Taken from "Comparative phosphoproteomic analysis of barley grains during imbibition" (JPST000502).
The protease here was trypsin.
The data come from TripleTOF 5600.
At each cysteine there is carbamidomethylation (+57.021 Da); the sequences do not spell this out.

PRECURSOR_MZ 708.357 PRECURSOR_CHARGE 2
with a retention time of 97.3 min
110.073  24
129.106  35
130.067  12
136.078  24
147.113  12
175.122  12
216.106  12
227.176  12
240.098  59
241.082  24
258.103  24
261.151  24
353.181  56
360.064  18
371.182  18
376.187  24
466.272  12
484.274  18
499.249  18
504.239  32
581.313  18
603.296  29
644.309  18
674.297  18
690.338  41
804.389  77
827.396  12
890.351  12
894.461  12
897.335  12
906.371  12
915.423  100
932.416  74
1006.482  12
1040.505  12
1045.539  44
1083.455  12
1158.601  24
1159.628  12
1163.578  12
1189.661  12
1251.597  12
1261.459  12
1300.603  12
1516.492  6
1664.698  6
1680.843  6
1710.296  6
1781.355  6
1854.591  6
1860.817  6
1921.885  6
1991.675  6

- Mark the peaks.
  147.113 [y1], 227.176 [internal LL], 240.098 [b2-H2O], 241.082 [b2-NH3], 258.103 [b2], 261.151 [y2], 353.181 [b3-H2O], 376.187 [y3], 466.272 [b4-H2O], 484.274 [b4], 504.239 [y4], 690.338 [y6], 804.389 [y7], 894.461 [b8-H2O], 915.423 [y8-NH3], 1045.539 [y9], 1158.601 [y10], 1251.597 [b11-H2O]

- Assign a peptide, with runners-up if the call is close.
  {"EQLLQNSVQDNK": "99%"}

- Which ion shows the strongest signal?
  The signal at m/z 915.423 corresponds to y8-NH3, namely the last 8 residues (QNSVQDNK), charge 1+ after loss of ammonia.